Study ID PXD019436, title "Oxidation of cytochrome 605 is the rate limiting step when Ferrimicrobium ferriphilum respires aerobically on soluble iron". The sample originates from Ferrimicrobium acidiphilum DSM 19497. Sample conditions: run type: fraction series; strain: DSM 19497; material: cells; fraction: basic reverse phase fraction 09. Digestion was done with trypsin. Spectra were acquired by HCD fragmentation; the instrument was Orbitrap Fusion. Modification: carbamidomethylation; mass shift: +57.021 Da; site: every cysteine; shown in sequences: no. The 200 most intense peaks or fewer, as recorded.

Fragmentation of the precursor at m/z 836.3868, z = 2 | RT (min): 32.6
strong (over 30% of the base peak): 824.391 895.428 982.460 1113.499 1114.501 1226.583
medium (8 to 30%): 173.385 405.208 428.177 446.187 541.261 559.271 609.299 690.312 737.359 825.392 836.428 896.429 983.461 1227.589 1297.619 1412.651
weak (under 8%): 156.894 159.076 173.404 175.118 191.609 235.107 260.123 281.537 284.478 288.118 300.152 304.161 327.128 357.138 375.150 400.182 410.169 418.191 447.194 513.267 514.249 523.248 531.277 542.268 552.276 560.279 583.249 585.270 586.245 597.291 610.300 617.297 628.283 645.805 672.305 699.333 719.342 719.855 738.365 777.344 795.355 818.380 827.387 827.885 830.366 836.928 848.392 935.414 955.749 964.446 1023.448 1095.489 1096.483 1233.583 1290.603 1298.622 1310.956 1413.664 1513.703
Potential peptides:
#1 SATDALMSASQGFTQ(deam)R (confidence 99%)
PTMs: deamidation on Q15; Molecular formula: C68H110N20O27S; Mass error: +1.2 ppm; Cleavages seen: 14 of 15; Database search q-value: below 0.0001; Protein: Chaperone protein DnaK (dnaK, A0A0D8FY77); Observed mass: 1670.759 Da
Fragment assignments:
159.076 b2
175.118 y1
260.123 b3
288.118 internal ATD
304.161 y2
357.138 b4-18
375.150 b4
405.208 y3
418.191 a5
428.177 b5-18
446.187 b5
447.194 b5 M+1
531.277 a6
541.261 b6-18
542.268 b6-18 M+1
552.276 y4
559.271 b6
560.279 b6 M+1
609.299 y5
610.300 y5 M+1
672.305 b7-18
690.312 b7
719.342 y6-18
737.359 y6
738.365 y6 M+1
777.344 b8
824.391 y7
825.392 y7 M+1
827.387 parent-18^2
827.885 parent-18^2 M+1
830.366 b9-18
895.428 y8
896.429 y8 M+1
935.414 b10
964.446 y9-18
982.460 y9
983.461 y9 M+1
1095.489 y10-18
1113.499 y10
1114.501 y10 M+1
1226.583 y11
1227.589 y11 M+1
1297.619 y12
1298.622 y12 M+1
1412.651 y13
1413.664 y13 M+1
1513.703 y14